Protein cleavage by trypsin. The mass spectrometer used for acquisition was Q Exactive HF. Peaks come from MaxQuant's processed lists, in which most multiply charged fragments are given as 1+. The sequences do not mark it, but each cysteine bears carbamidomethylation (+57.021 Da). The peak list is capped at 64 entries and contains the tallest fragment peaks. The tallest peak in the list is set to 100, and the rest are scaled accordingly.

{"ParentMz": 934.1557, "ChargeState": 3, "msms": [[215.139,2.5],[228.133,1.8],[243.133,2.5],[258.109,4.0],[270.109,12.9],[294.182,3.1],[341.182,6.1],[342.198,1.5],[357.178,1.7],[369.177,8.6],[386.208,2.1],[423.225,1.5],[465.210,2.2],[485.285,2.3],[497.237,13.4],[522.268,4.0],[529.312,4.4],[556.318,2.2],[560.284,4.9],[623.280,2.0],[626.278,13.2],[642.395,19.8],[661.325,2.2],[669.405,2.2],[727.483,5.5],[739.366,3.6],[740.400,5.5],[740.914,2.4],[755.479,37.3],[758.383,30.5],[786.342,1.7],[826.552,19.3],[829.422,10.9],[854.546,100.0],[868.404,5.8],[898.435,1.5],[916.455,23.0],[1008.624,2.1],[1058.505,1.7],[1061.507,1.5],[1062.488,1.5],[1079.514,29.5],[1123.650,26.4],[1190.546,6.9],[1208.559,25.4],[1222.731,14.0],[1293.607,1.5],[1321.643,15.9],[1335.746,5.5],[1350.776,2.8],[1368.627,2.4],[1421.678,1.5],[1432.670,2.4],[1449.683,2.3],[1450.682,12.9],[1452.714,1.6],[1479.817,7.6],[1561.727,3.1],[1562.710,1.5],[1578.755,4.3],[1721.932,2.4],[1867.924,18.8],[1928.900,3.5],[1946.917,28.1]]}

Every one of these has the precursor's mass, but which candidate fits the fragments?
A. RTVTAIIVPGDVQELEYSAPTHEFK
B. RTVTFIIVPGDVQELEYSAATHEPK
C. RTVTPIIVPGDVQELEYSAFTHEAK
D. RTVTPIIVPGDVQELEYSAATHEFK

It is A, RTVTAIIVPGDVQELEYSAPTHEFK.

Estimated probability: 99%
Ion assignments: b8 854.546; b7 755.479; y6 758.383; y9 1079.514; y17 1946.917; b11 1123.650; y10 1208.559; y8 916.455; b6 642.395; a8 826.552; y11 1321.643; int(PGDVQ) 497.237; int(PGDVQE) 626.278; y12 1450.682; int(PGD) 270.109; y7 829.422; int(VPGD) 369.177; b14 1479.817; y10-H2O 1190.546; a7 727.483; y4 560.284; b5 529.312; y13 1578.755; int(QE) 258.109; y17-H2O 1928.900; y2 294.182; y13-NH3 1561.727; b13 1350.776; int(EL) 243.133; int(EL-CO) 215.139; b16 1721.932; y12-H2O 1432.670; y5 661.325; int(PTHE) 465.210; b10 1008.624; int(VQ) 228.133; int(VQE) 357.178; y9-NH3 1062.488; y3 423.225; y8-H2O 898.435; y9-H2O 1061.507